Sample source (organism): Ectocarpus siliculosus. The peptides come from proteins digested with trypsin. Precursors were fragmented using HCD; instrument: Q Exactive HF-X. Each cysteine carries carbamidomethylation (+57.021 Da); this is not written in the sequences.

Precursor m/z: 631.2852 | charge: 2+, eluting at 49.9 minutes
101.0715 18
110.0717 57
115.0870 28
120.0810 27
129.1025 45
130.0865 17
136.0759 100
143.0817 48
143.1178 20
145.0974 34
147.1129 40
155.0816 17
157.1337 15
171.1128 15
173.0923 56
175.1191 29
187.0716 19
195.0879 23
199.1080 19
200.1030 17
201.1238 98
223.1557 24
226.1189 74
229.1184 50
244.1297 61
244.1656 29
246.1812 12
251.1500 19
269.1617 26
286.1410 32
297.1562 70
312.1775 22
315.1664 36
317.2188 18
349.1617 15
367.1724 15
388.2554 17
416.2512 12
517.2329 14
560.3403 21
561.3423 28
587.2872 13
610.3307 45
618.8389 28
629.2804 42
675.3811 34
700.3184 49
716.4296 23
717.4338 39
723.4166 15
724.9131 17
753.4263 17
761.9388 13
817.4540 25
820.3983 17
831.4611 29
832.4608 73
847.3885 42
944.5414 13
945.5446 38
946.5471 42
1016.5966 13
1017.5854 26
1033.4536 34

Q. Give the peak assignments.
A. 175.1191 = y1 +R | 312.1775 = y2 +H | 629.2804 = y5 +GME | 700.3184 = y6 +A | 847.3885 = y7 +F | 1033.4536 = y9 +GE | 517.2329 = y9^2+ | 229.1184 = b2 +DL | 286.1410 = b3 +G | 201.1238 = a2 | 110.0717 = imm H | 120.0810 = imm F

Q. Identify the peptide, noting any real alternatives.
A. DLGEFAGMEHR (very strong)
Likely also present: AATALDGVTAAAVK (2+, m/z 629.85): 143.0817 = b2 | 147.1129 = y1 | 244.1297 = b3 | 246.1812 = y2 | 315.1664 = b4 | 317.2188 = y3 | 388.2554 = y4 | 560.3403 = y6 | 716.4296 = y8 | 831.4611 = y9 | 944.5414 = y10